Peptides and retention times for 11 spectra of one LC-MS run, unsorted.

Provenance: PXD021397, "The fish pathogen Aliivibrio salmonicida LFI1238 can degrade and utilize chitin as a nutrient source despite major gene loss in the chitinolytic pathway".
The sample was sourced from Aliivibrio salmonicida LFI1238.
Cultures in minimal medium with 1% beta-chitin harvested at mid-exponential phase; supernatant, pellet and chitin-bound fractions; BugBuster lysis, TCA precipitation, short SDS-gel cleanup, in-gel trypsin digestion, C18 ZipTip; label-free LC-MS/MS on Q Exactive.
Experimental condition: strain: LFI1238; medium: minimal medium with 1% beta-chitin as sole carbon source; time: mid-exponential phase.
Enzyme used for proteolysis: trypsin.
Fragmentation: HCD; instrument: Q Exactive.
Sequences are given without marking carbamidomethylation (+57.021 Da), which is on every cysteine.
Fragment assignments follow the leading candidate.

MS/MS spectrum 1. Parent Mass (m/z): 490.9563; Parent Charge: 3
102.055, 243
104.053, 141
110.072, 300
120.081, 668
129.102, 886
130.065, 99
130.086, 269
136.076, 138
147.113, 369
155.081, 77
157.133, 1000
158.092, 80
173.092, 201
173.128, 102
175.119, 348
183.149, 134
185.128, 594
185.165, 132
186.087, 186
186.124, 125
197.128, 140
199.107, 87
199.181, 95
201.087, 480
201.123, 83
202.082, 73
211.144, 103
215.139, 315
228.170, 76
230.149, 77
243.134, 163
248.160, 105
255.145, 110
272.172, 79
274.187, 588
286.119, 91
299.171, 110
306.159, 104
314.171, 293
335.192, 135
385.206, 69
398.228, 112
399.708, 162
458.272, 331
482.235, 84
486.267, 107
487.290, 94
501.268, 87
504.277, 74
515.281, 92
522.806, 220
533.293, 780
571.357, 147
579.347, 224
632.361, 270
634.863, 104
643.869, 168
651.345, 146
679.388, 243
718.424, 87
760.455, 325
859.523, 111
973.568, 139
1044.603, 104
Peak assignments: 102.055 -> imm(E), 129.102 -> y1-H2O, 130.086 -> y1-NH3, 147.113 -> y1, 157.133 -> a2, 158.092 -> AN-CO internal, 173.092 -> AE-CO internal, 185.128 -> b2, 186.087 -> AN internal, 197.128 -> VP internal, 199.107 -> PT internal, 201.087 -> AE internal, 215.139 -> EL-CO internal, 228.170 -> VK internal, 230.149 -> y2-H2O, 243.134 -> EL internal, 248.160 -> y2, 299.171 -> LAN internal, 314.171 -> b3, 335.192 -> y3, 385.206 -> AELA internal, 487.290 -> y9(2+), 515.281 -> y5-H2O, 522.806 -> y10(2+), 533.293 -> y5, 579.347 -> y11(2+), 632.361 -> y6, 634.863 -> y12-H2O(2+), 643.869 -> y12(2+), 679.388 -> y13(2+), 760.455 -> y7, 859.523 -> y8, 973.568 -> y9, 1044.603 -> y10
Shortlist:
1. IAELANVKVPTSTK [very high, 99%]
Eluted at 22.9 min

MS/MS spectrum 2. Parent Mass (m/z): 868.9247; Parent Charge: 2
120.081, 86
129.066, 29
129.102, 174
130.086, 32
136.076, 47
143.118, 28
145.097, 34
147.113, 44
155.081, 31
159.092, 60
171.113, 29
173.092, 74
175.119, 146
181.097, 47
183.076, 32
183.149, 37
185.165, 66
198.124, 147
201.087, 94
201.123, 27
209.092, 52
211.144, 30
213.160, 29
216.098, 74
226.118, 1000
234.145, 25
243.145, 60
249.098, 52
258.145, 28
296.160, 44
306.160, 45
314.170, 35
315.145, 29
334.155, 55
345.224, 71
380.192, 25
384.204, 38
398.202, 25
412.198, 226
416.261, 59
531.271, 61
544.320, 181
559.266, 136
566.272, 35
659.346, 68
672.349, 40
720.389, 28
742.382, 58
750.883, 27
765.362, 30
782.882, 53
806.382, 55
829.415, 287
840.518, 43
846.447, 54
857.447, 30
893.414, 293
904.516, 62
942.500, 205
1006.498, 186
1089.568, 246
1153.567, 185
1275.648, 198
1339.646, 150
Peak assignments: 120.081 -> imm(F), 145.097 -> a2, 155.081 -> b2-H2O, 159.092 -> imm(W), 173.092 -> b2, 175.119 -> y1, 345.224 -> y3, 380.192 -> b4-H2O, 398.202 -> b4, 412.198 -> PQW internal, 416.261 -> y4, 544.320 -> y5, 559.266 -> PQWF internal, 566.272 -> b5-H2O, 659.346 -> y6, 672.349 -> PQWFI internal, 742.382 -> y7-CH4SO, 750.883 -> y13-CH4SO(2+), 782.882 -> y13(2+), 806.382 -> y7, 829.415 -> y8-CH4SO, 893.414 -> y8, 942.500 -> y9-CH4SO, 1006.498 -> y9, 1089.568 -> y10-CH4SO, 1153.567 -> y10, 1275.648 -> y11-CH4SO, 1339.646 -> y11
Shortlist:
1. ATPQWFISM(+15.99)DQAGLR [very high, 99%]
Eluted at 39.8 min

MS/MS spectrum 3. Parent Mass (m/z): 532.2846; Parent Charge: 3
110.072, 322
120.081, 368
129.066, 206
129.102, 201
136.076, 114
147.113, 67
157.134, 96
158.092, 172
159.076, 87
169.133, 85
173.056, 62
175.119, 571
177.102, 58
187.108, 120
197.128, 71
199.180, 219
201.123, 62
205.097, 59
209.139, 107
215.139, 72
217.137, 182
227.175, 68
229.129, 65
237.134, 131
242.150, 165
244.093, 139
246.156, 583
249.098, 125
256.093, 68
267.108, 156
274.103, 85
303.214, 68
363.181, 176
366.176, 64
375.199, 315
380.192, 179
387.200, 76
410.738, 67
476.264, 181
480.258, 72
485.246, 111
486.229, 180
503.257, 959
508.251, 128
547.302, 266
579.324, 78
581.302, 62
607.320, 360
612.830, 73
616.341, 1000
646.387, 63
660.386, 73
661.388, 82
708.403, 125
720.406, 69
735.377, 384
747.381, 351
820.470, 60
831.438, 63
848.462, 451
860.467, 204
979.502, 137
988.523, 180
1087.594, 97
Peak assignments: 110.072 -> imm(H), 129.066 -> b2, 158.092 -> y1-NH3, 175.119 -> y1, 209.139 -> HV-CO internal, 229.129 -> y2-NH3, 237.134 -> HV internal, 242.150 -> b3, 246.156 -> y2, 249.098 -> EH-H2O internal, 267.108 -> EH internal, 366.176 -> EHV internal, 375.199 -> y3, 380.192 -> LEH internal, 480.258 -> a5, 485.246 -> y4-H2O, 486.229 -> y4-NH3, 503.257 -> y4, 508.251 -> b5, 579.324 -> a6, 607.320 -> b6, 612.830 -> y10(2+), 616.341 -> y5, 735.377 -> b7, 747.381 -> y6, 820.470 -> a8, 831.438 -> b8-NH3, 848.462 -> b8, 860.467 -> y7, 979.502 -> b9, 988.523 -> y8, 1087.594 -> y9
Shortlist:
1. GALEHVQLMIQEAR [very high, 99%]
Apparently also in the isolation window: ASDVDAENELALGMR [z=3] - 159.076 -> b2, 274.103 -> b3, 363.181 -> y3, 476.264 -> y4, 547.302 -> y5, 660.386 -> y6
Eluted at 33.5 min

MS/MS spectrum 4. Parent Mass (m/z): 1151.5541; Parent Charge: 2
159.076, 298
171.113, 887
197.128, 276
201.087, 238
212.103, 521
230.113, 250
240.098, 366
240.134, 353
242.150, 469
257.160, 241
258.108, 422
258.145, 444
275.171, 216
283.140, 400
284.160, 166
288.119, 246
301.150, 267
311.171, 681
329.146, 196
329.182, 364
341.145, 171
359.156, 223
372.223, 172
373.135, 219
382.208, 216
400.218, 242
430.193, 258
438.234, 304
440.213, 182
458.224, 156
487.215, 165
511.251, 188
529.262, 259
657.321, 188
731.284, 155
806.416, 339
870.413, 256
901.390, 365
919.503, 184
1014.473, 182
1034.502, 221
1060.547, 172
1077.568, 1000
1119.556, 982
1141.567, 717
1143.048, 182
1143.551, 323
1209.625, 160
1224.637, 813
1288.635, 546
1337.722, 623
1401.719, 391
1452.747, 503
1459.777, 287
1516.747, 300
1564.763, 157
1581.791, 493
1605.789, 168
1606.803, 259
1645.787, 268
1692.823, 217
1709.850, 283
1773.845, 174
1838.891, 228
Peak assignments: 171.113 -> b2, 212.103 -> AAS-H2O internal, 230.113 -> AAS internal, 242.150 -> b3, 257.160 -> y2-H2O, 258.145 -> y2-NH3, 275.171 -> y2, 288.119 -> SAE internal, 301.150 -> AASA internal, 311.171 -> b4-H2O, 329.146 -> AEQ internal, 329.182 -> b4, 359.156 -> ASAE internal, 372.223 -> a5, 373.135 -> QED internal, 382.208 -> b5-H2O, 400.218 -> b5, 438.234 -> y3, 511.251 -> b6-H2O, 529.262 -> b6, 657.321 -> b7, 806.416 -> y6-CH4SO, 870.413 -> y6, 901.390 -> b9, 919.503 -> y7-CH4SO, 1014.473 -> b10, 1077.568 -> y9-CH4SO, 1119.556 -> p-CH4SO(2+), 1141.567 -> y9, 1143.048 -> p-NH3(2+), 1143.551 -> p-NH3(2+) M+1, 1224.637 -> y10-CH4SO, 1288.635 -> y10, 1337.722 -> y11-CH4SO, 1401.719 -> y11, 1452.747 -> y12-CH4SO, 1516.747 -> y12, 1581.791 -> y13-CH4SO, 1645.787 -> y13, 1709.850 -> y14-CH4SO, 1773.845 -> y14, 1838.891 -> y15-CH4SO
Shortlist:
1. VAASAEQEDLFGTIREM(+15.99)YQK [very high, 99%]
Eluted at 35.1 min

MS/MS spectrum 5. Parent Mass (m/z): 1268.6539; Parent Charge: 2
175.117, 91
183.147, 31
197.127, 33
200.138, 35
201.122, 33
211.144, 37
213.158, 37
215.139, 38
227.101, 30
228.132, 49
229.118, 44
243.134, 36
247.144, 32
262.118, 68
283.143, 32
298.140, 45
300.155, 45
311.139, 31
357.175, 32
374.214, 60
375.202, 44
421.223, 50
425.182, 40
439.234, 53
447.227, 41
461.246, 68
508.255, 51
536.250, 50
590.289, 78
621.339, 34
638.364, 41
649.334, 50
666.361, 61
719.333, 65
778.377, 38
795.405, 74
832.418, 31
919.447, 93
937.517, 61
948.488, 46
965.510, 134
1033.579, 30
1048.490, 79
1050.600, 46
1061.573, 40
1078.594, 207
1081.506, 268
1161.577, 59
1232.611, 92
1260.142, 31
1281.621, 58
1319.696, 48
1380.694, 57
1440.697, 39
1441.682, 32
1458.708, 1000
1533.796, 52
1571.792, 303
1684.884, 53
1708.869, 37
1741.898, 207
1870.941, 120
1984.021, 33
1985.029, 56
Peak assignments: 175.117 -> y1, 183.147 -> LP-CO internal, 200.138 -> NL-CO internal, 201.122 -> SI internal, 211.144 -> LP internal, 215.139 -> LE-CO internal, 227.101 -> PE internal, 228.132 -> NL internal, 243.134 -> LE internal, 262.118 -> FN internal, 283.143 -> YF-CO internal, 298.140 -> PEA internal, 300.155 -> LEG internal, 311.139 -> YF internal, 357.175 -> NLE internal, 375.202 -> FNL internal, 421.223 -> b3-H2O, 425.182 -> YFN internal, 439.234 -> b3, 461.246 -> y4, 536.250 -> b4-NH3, 590.289 -> y5, 638.364 -> a5, 649.334 -> b5-NH3, 666.361 -> b5, 719.333 -> y6, 778.377 -> b6-NH3, 795.405 -> b6, 832.418 -> y7, 919.447 -> y8, 937.517 -> a8, 948.488 -> b8-NH3, 965.510 -> b8, 1048.490 -> y9, 1050.600 -> a9, 1061.573 -> b9-NH3, 1078.594 -> b9, 1161.577 -> y10, 1232.611 -> y11, 1260.142 -> p-NH3(2+), 1440.697 -> y13-H2O, 1441.682 -> y13-NH3, 1458.708 -> y13, 1571.792 -> y14, 1684.884 -> y15, 1741.898 -> y16, 1870.941 -> y17, 1984.021 -> y18, 1985.029 -> y18 M+1
Shortlist:
1. KYFNLEGLLPEAIESIEEQTGR [very high, 99%]
Eluted at 61.3 min

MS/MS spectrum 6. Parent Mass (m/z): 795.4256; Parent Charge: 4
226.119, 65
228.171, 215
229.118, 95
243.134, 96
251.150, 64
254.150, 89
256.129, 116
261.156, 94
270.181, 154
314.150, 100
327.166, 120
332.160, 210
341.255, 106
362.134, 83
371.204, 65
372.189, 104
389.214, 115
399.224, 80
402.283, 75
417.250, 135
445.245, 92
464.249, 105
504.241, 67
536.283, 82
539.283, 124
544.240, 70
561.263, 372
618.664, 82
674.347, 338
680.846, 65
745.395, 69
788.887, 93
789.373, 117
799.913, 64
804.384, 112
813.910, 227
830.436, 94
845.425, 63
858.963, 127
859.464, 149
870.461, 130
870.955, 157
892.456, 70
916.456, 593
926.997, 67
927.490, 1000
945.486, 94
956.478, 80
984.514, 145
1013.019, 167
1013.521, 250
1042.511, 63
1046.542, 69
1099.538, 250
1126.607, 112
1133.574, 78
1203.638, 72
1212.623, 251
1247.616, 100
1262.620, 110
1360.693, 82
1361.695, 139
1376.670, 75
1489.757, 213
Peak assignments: 228.171 -> b2, 229.118 -> VE internal, 243.134 -> LE internal, 251.150 -> HL internal, 254.150 -> PGV internal, 261.156 -> y2, 270.181 -> GVI internal, 341.255 -> b3, 371.204 -> y3-H2O, 372.189 -> y3-NH3, 389.214 -> y3, 399.224 -> LLGD internal, 464.249 -> y9(2+), 504.241 -> y4, 539.283 -> PGVIGD internal, 544.240 -> y5-NH3, 561.263 -> y5, 618.664 -> b15(3+), 674.347 -> y6, 745.395 -> b12(2+), 830.436 -> y8, 858.963 -> b14(2+), 859.464 -> b14(2+) M+1, 927.490 -> y9, 984.514 -> y26(3+), 1042.511 -> y10, 1099.538 -> y11, 1126.607 -> b19(2+), 1203.638 -> b21(2+), 1212.623 -> y12
Shortlist:
1. VKLETLVERYEEVQHLLGDPGVIGDQNK [very high, 99%]
Eluted at 49.5 min

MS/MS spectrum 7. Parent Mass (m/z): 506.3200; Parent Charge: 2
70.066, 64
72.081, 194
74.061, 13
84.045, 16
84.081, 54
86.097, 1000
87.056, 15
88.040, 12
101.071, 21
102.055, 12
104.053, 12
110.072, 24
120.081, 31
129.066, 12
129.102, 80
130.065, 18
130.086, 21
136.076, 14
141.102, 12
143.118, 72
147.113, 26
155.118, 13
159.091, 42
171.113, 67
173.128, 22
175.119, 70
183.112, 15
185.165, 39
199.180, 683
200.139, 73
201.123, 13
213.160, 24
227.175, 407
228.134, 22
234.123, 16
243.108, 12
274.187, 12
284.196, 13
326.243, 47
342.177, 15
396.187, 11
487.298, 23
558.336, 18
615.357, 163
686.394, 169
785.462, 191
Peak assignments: 72.081 -> imm(V), 86.097 -> imm(L/I), 87.056 -> imm(N), 101.071 -> AG-CO internal, 129.066 -> AG internal, 143.118 -> VA-CO internal, 171.113 -> VA internal, 175.119 -> y1, 185.165 -> IV-CO internal, 199.180 -> a2, 213.160 -> IV internal, 227.175 -> b2, 228.134 -> VAG internal, 243.108 -> GAN internal, 274.187 -> y2, 284.196 -> IVA internal, 326.243 -> b3, 342.177 -> GANV internal, 487.298 -> y4, 558.336 -> y5, 615.357 -> y6, 686.394 -> y7, 785.462 -> y8
Shortlist:
1. IIVAGANVVR [very high, 99%]
Eluted at 23.2 min

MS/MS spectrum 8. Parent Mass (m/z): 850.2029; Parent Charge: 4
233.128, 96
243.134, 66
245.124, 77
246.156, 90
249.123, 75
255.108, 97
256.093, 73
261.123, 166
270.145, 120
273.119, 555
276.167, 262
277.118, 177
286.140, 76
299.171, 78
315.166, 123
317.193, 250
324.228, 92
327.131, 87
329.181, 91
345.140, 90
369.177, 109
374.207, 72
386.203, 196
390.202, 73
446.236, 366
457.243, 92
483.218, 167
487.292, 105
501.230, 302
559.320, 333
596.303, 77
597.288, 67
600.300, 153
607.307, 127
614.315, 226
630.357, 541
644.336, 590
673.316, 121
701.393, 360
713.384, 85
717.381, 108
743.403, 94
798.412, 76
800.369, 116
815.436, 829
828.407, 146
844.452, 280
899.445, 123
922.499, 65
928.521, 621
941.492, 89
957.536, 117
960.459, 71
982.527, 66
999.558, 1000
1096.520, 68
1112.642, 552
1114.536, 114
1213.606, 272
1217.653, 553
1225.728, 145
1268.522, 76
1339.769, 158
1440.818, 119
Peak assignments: 243.134 -> IE internal, 245.124 -> a3, 246.156 -> y2, 255.108 -> b3-H2O, 256.093 -> b3-NH3, 273.119 -> b3, 286.140 -> DIG internal, 299.171 -> ALN internal, 315.166 -> VTN internal, 317.193 -> y3, 327.131 -> SEQ-H2O internal, 329.181 -> TNL internal, 345.140 -> SEQ internal, 369.177 -> b4-NH3, 386.203 -> b4, 446.236 -> y4, 457.243 -> QTNL internal, 483.218 -> b5-H2O, 501.230 -> b5, 559.320 -> y5, 596.303 -> b6-H2O, 597.288 -> b6-NH3, 614.315 -> b6, 630.357 -> y6, 701.393 -> y7, 798.412 -> y8-NH3, 815.436 -> y8, 899.445 -> b9, 928.521 -> y9, 982.527 -> y10-NH3, 999.558 -> y10, 1096.520 -> b11-H2O, 1112.642 -> y11, 1114.536 -> b11, 1213.606 -> b12, 1225.728 -> y12, 1339.769 -> y13, 1440.818 -> y14
Shortlist:
1. NSAIDIGEVTNVISSISEQTNLLALNAAIEAAR [very high, 99%]
Eluted at 78.0 min

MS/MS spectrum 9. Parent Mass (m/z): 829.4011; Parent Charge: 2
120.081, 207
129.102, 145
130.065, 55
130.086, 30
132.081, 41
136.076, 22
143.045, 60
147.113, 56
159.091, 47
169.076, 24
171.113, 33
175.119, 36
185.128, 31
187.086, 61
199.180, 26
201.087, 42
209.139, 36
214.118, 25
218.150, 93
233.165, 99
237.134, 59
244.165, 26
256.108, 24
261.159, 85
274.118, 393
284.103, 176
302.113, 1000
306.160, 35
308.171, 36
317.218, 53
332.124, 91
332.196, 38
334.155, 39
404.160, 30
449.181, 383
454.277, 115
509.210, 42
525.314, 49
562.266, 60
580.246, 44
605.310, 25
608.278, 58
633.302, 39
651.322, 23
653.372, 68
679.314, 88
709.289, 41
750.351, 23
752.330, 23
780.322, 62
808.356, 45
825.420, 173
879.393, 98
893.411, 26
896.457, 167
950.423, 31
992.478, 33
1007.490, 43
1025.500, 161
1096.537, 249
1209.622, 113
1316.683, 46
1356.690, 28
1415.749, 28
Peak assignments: 120.081 -> imm(F), 129.102 -> y1-H2O, 130.086 -> y1-NH3, 147.113 -> y1, 159.091 -> imm(W), 171.113 -> VA internal, 185.128 -> LA internal, 201.087 -> AE internal, 209.139 -> HV-CO internal, 218.150 -> y2, 233.165 -> FL-CO internal, 237.134 -> HV internal, 261.159 -> FL internal, 274.118 -> a2, 284.103 -> b2-H2O, 302.113 -> b2, 306.160 -> WF-CO internal, 308.171 -> AHV internal, 317.218 -> y3, 332.196 -> FLA internal, 334.155 -> WF internal, 449.181 -> b3, 454.277 -> y4, 525.314 -> y5, 562.266 -> b4, 605.310 -> y12(2+), 633.302 -> b5, 653.372 -> y6, 825.420 -> y8, 896.457 -> y9, 1007.490 -> y10-H2O, 1025.500 -> y10, 1096.537 -> y11, 1209.622 -> y12, 1356.690 -> y13
Shortlist:
1. DWFLAEAGDQAHVAK [very high, 99%]
Eluted at 35.0 min

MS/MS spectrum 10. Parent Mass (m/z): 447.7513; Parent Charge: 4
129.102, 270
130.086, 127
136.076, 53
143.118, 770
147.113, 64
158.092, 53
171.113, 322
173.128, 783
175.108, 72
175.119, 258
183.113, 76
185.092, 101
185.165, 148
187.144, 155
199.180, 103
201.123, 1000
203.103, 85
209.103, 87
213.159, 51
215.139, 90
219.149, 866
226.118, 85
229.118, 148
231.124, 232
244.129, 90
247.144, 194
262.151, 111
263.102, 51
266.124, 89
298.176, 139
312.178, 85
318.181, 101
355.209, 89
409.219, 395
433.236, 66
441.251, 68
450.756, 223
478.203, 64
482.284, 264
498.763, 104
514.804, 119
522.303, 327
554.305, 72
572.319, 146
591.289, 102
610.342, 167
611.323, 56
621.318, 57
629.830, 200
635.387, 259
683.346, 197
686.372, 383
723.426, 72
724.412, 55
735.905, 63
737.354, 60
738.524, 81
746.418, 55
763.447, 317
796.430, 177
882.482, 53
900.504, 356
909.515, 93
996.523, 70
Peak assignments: 158.092 -> y1-NH3, 175.119 -> y1, 219.149 -> a2, 247.144 -> b2, 262.151 -> y2, 318.181 -> b3, 409.219 -> y3, 450.756 -> y7(2+), 514.804 -> y8(2+), 522.303 -> y4, 572.319 -> y9(2+), 621.318 -> y10-NH3(2+), 629.830 -> y10(2+), 635.387 -> y5, 686.372 -> y11(2+), 735.905 -> y12(2+), 746.418 -> y6-NH3, 763.447 -> y6, 900.504 -> y7
Shortlist:
1. FVAVLDDKHQLLFSR [very high, 99%]
Apparently also in the isolation window: DLTTLIEQAHAK [z=3] - 147.113 -> y1, 229.118 -> b2, 355.209 -> y3, 554.305 -> y5, 683.346 -> y6, 796.430 -> y7, 909.515 -> y8
Eluted at 34.0 min

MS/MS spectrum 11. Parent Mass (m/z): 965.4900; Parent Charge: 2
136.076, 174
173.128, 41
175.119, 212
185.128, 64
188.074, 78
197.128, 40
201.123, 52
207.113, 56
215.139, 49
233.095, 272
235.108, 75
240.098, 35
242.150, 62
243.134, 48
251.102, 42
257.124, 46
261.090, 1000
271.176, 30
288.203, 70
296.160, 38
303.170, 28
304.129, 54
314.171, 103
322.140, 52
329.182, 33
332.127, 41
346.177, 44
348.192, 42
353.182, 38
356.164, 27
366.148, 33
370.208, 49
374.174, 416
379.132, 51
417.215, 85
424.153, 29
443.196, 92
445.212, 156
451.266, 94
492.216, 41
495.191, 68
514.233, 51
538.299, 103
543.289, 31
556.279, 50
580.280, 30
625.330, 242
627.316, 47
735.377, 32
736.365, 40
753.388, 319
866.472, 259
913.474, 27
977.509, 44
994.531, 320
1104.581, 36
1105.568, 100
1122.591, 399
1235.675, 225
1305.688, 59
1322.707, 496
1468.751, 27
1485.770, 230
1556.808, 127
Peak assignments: 136.076 -> imm(Y), 173.128 -> SL-CO internal, 175.119 -> y1, 185.128 -> IA internal, 201.123 -> SL internal, 207.113 -> AY-CO internal, 215.139 -> EI-CO internal, 233.095 -> a2, 235.108 -> AY internal, 242.150 -> LQ internal, 243.134 -> EI internal, 251.102 -> YS internal, 257.124 -> QQ internal, 261.090 -> b2, 271.176 -> y2-NH3, 288.203 -> y2, 296.160 -> EIA-H2O internal, 304.129 -> AYS-H2O internal, 314.171 -> EIA internal, 322.140 -> AYS internal, 329.182 -> SLQ internal, 346.177 -> a3, 348.192 -> IAY internal, 356.164 -> b3-H2O, 370.208 -> LQQ internal, 374.174 -> b3, 417.215 -> a4, 445.212 -> b4, 451.266 -> y3, 538.299 -> y4, 625.330 -> y5, 735.377 -> y6-H2O, 736.365 -> y6-NH3, 753.388 -> y6, 866.472 -> y7, 977.509 -> y8-NH3, 994.531 -> y8, 1104.581 -> y9-H2O, 1105.568 -> y9-NH3, 1122.591 -> y9, 1235.675 -> y10, 1305.688 -> y11-NH3, 1322.707 -> y11, 1468.751 -> y12-NH3, 1485.770 -> y12, 1556.808 -> y13
Shortlist:
1. MEIAYSLQQIQSSYIR [very high, 99%]
Eluted at 47.1 min